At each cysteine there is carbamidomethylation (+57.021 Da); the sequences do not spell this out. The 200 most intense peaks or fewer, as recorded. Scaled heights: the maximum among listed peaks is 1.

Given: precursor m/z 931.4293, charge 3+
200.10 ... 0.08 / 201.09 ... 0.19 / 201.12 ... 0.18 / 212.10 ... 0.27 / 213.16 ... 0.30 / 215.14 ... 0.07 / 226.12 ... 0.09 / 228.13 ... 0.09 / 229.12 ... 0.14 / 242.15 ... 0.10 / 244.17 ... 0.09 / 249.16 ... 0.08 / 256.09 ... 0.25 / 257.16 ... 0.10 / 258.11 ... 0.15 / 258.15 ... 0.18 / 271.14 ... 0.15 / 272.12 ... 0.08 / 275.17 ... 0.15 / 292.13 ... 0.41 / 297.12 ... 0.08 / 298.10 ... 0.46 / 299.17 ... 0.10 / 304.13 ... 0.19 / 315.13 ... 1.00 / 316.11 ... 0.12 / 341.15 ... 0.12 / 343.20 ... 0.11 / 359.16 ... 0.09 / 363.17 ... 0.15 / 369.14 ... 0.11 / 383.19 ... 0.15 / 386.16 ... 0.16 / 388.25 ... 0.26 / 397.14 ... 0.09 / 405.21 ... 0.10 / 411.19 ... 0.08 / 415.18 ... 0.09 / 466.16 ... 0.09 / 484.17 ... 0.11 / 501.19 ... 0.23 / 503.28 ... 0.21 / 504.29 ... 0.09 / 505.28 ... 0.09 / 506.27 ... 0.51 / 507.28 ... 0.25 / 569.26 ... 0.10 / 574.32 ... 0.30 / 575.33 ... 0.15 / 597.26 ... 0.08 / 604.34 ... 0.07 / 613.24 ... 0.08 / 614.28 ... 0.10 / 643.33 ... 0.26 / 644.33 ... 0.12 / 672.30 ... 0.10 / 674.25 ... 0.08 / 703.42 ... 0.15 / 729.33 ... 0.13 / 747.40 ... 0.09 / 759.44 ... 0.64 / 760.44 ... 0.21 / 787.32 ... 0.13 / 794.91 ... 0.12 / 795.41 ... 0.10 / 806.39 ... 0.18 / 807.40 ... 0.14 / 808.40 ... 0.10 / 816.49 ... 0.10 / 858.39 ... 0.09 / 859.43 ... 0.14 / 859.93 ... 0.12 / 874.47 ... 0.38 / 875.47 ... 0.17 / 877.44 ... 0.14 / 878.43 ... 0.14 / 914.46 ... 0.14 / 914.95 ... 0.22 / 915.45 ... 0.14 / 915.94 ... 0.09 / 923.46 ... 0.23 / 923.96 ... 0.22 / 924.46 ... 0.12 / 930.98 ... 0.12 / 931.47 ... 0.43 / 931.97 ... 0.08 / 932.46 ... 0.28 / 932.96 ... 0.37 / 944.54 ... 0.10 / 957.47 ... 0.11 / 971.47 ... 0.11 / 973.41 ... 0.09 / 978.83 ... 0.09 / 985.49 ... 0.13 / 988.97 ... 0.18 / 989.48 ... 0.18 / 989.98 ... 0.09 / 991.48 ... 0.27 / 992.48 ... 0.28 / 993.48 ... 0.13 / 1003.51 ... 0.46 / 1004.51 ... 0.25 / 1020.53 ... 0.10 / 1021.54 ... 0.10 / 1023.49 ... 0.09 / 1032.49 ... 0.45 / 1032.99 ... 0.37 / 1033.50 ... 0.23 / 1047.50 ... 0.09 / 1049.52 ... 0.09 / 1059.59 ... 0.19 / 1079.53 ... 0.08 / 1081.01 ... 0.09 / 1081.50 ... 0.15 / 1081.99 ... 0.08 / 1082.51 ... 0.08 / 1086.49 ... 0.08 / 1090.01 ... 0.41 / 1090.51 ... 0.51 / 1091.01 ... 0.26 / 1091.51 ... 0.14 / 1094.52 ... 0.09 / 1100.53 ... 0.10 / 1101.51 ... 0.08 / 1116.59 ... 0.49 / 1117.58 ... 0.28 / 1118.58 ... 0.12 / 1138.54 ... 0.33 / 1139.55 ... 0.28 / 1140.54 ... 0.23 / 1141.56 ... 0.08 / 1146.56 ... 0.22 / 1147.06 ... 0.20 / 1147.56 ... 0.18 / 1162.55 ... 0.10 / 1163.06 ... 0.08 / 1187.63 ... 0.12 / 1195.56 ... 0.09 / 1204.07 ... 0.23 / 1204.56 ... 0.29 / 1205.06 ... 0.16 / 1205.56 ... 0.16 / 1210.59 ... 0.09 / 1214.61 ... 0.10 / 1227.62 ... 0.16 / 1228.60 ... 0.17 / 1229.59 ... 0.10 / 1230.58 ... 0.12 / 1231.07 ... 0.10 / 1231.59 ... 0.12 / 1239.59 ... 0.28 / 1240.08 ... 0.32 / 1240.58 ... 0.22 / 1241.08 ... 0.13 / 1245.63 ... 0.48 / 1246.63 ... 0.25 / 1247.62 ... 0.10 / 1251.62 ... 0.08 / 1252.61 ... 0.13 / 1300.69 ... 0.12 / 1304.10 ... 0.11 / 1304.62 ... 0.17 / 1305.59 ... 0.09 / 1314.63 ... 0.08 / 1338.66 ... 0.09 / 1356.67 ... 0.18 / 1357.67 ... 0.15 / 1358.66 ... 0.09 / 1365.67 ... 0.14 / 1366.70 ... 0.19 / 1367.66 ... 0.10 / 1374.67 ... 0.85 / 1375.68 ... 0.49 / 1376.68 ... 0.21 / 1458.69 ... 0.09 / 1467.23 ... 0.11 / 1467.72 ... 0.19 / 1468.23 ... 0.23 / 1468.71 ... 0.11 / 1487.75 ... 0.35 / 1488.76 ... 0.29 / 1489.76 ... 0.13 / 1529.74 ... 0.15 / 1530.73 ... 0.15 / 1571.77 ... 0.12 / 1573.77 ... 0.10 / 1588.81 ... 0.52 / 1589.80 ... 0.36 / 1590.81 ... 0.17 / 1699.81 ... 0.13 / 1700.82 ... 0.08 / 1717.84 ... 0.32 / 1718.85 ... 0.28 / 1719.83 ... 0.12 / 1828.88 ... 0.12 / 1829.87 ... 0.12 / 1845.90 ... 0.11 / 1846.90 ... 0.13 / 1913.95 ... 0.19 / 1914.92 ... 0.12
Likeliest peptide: NAEADLDSMQETIEELEDGKADLQK
Confidence: 99%
Mods: none
Formula: C114H186N30O49S
Mass error: -1.6 ppm
Share of listed intensity explained: 59%
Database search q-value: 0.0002
Protein: Myosin motor domain-containing protein (pdam_00004233, A0A3M6UH47)
Location: 1321-1345
Measured neutral mass: 2791.266 Da
Residues whose order the peaks leave open: N1-A2, G19-K20, Q24-K25
Identified fragments: [(315.13, "b3"), (1374.67, "y12"), (759.44, "y7"), (1588.81, "y14"), (1090.51, "y19++ iso1"), (1116.59, "y10"), (1375.68, "y12 iso1"), (1245.63, "y11"), (1003.51, "y9"), (298.10, "b3-NH3"), (1032.49, "y18++"), (1090.01, "y19++"), (874.47, "y8"), (1032.99, "y18++ iso1"), (1589.80, "y14 iso1"), (1487.75, "y13"), (1717.84, "y15"), (574.32, "y5"), (1488.76, "y13 iso1"), (1204.56, "y21++ iso1"), (1117.58, "y10 iso1"), (1718.85, "y15 iso1"), (1239.59, "y22++"), (1091.01, "y19++ iso2"), (388.25, "y3"), (1004.51, "y9 iso1"), (1246.63, "y11 iso1"), (923.46, "y16++"), (1033.50, "y18++ iso2"), (501.19, "b5"), (1204.07, "y21++"), (914.95, "y16-NH3++"), (923.96, "y16++ iso1"), (1146.56, "y20++"), (1376.68, "y12 iso2"), (760.44, "y7 iso1"), (503.28, "y4"), (1147.06, "y20++ iso1"), (201.09, "int AE"), (1147.56, "y20++ iso2"), (258.15, "y2-NH3"), (1356.67, "y12-H2O"), (989.48, "y17++ iso1"), (988.97, "y17++"), (201.12, "int DL-CO"), (1228.60, "y11-NH3"), (875.47, "y8 iso1"), (1590.81, "y14 iso2"), (1205.06, "y21++ iso2"), (386.16, "b4"), (1205.56, "y21++ iso3"), (1227.62, "y11-H2O"), (1357.67, "y12-H2O iso1"), (1081.50, "y19-NH3++"), (258.11, "int QE"), (275.17, "y2"), (575.33, "y5 iso1"), (859.43, "y15++"), (1091.51, "y19++ iso3"), (914.46, "y16-H2O++"), (229.12, "int DL"), (915.45, "y16-NH3++ iso1"), (1846.90, "y16 iso1"), (985.49, "y9-H2O"), (1489.76, "y13 iso2"), (1699.81, "y15-H2O"), (924.46, "y16++ iso2"), (1828.88, "y16-NH3"), (341.15, "int QET-H2O"), (1230.58, "y22-H2O++"), (1571.77, "y14-NH3"), (859.93, "y15++ iso1"), (1118.58, "y10 iso2"), (316.11, "int EAD"), (794.91, "y14++"), (1829.87, "y16-NH3 iso1"), (484.17, "b5-NH3"), (1845.90, "y16"), (343.20, "y6-NH3++"), (369.14, "b4-NH3"), (1304.10, "y23++"), (795.41, "y14++ iso1"), (242.15, "int LQ"), (614.28, "b6"), (257.16, "y2-H2O"), (415.18, "int ADLD"), (359.16, "int QET"), (989.98, "y17++ iso2"), (1081.01, "y19-H2O++"), (1195.56, "y21-NH3++"), (504.29, "y4 iso1"), (1023.49, "y18-H2O++"), (597.26, "b6-NH3"), (272.12, "int AEA"), (297.12, "b3-H2O"), (1700.82, "y15-H2O iso1"), (215.14, "int TI")]

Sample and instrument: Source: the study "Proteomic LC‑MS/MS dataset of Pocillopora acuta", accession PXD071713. This one is from Pocillopora acuta. Recorded for this sample: material: whole larvae (pool of 10); time: stage 4 settler. Enzymatic digestion was performed using trypsin. MS/MS on Q Exactive HF, fragmentation by HCD.